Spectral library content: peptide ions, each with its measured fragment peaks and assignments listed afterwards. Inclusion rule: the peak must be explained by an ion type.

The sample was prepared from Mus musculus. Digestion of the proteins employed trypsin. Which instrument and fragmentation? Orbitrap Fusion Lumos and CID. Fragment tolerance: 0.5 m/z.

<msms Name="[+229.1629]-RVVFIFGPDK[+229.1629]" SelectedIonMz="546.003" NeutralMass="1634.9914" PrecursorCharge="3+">
<mz_values>294.72 376.24 377.22 422.83 457.26 491.26 492.35 496.47 524.95 573.29 588.27 589.18 631.03 645.36 646.34 731.48 792.40 844.52 845.51 991.57 1048.61</mz_values>
<intensity_values>0.45 1.00 0.10 0.29 0.14 0.30 0.12 0.74 0.95 0.23 0.28 0.14 0.50 0.45 0.17 0.14 0.21 0.24 0.11 0.16 0.11</intensity_values>
<assignment>"y3++" "y1" "y1 M+1" "b5++" "a2" "y2" "y2 M+1" "b6++" "b7++" "b8++" "y3" "y3 M+1" "b9++" "y4" "y4 M+1" "b4" "y5" "b5" "b5 M+1" "b6" "b7"</assignment>
</msms>
ID confidence: 99%

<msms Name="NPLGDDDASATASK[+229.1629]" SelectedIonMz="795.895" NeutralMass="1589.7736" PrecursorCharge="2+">
<mz_values>307.18 325.20 365.18 376.32 382.23 463.36 464.44 480.25 497.25 534.41 535.36 595.32 612.20 613.29 617.43 635.49 636.44 688.48 690.44 706.54 707.55 709.41 727.35 728.27 739.01 775.49 780.28 787.10 846.50 864.55 865.52 867.42 885.42 938.42 956.49 957.46 961.65 979.57 980.53 1039.51 1057.52 1094.62 1110.56 1128.53 1129.50 1197.56 1209.64 1210.66 1215.58 1248.62 1266.64 1267.60 1379.77</mz_values>
<intensity_values>0.14 0.14 0.05 0.20 0.03 0.53 0.03 0.03 0.06 0.48 0.03 0.06 0.12 0.06 0.03 0.72 0.09 0.04 0.26 0.48 0.05 0.08 0.19 0.04 0.79 0.14 0.05 0.31 0.03 0.32 0.05 0.08 0.11 0.09 0.16 0.03 0.03 0.20 0.03 0.07 0.11 0.21 0.10 0.11 0.03 0.05 0.23 0.04 0.08 0.08 1.00 0.21 0.10</intensity_values>
<assignment>"b3-H2O" "b3" "b4-NH3" "y1" "b4" "y2" "y2 M+1" "b5-NH3" "b5" "y3" "y3 M+1" "b6-NH3" "b6" "b6 M+1" "y4-H2O" "y4" "y4 M+1" "y5-H2O" "y12++" "y5" "y5 M+1" "b7-H2O" "b7" "b7 M+1" "y13++" "y6-H2O" "b8-H2O" "p-H2O++" "y7-H2O" "y7" "y7 M+1" "b9-H2O" "b9" "b10-H2O" "b10" "b10 M+1" "y8-H2O" "y8" "y8 M+1" "b11-H2O" "b11" "y9" "b12-H2O" "b12" "b12 M+1" "b13-H2O" "y10" "y10 M+1" "b13" "y11-H2O" "y11" "y11 M+1" "y12"</assignment>
</msms>
ID confidence: 99%

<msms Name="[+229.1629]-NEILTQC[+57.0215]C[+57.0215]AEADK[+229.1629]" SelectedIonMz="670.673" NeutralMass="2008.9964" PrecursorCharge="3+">
<mz_values>376.30 377.27 464.87 473.28 491.32 492.33 541.94 544.93 558.32 562.35 563.35 586.31 606.04 624.71 660.44 691.39 692.44 699.47 700.47 725.11 762.42 800.49 801.50 818.03 922.38 928.44 929.48 1088.56 1089.50</mz_values>
<intensity_values>0.47 0.14 0.13 0.32 1.00 0.30 0.14 0.35 0.08 0.84 0.29 0.29 0.20 0.08 0.13 0.36 0.10 0.60 0.23 0.50 0.18 0.26 0.14 0.14 0.09 0.42 0.26 0.14 0.10</intensity_values>
<assignment>"y1" "y1 M+1" "b6++" "b2" "y2" "y2 M+1" "y7++" "b7++" "a3" "y3" "y3 M+1" "b3" "y8++" "b8++" "b9++" "y4" "y4 M+1" "b4" "b4 M+1" "b10++" "y5" "b5" "b5 M+1" "b12++" "y6" "b6" "b6 M+1" "b7" "b7 M+1"</assignment>
</msms>
ID confidence: 99%